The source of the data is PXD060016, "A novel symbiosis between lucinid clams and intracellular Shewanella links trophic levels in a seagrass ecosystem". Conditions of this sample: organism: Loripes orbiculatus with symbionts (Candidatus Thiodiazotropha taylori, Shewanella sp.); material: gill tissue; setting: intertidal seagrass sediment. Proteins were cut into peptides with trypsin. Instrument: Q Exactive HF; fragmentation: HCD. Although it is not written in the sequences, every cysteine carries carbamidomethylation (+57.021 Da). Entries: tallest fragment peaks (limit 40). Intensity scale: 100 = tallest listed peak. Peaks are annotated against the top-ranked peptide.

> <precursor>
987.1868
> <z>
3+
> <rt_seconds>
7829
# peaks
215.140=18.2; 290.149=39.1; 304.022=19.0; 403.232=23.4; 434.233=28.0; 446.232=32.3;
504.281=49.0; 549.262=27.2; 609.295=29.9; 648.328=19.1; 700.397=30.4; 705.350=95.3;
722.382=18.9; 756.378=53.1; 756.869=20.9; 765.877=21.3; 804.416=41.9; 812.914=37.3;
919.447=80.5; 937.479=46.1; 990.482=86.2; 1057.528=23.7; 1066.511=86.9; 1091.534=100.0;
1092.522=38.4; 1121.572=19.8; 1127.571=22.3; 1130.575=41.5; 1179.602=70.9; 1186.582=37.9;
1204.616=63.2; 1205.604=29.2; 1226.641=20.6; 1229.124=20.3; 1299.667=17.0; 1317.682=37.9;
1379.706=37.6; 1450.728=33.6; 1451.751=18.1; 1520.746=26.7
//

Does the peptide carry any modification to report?
No modifications to list.

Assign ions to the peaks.
434.23 [y4] | 549.26 [y5] | 648.33 [y6] | 705.35 [y7] | 804.42 [y8] | 919.45 [y9] | 990.48 [y10] | 1091.53 [y11] | 1204.62 [y12] | 1317.68 [y13] | 1057.53 [b9] | 1186.58 [b10] | 1299.67 [b11] | 756.38 [b13-18(2+)] | 756.87 [b13-17(2+)] | 812.91 [b14-18(2+)] | 215.14 [internal-TI]

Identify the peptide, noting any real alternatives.
#1 KTIDEDLLEELETLLLTADVGVDATSR	secure

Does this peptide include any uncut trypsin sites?
Yes, 1; the enzyme did not cut after K1.

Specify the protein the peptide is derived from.
Signal recognition particle receptor FtsY (ftsY, A0A9E4KCT4, Candidatus Thiodiazotropha), residues 54 to 80.

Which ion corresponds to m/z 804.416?
m/z 804.416, ion y8, the last 8 residues (VGVDATSR), charge 1+.

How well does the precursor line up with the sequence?
Computed m/z 987.1834, giving +3.4 ppm error.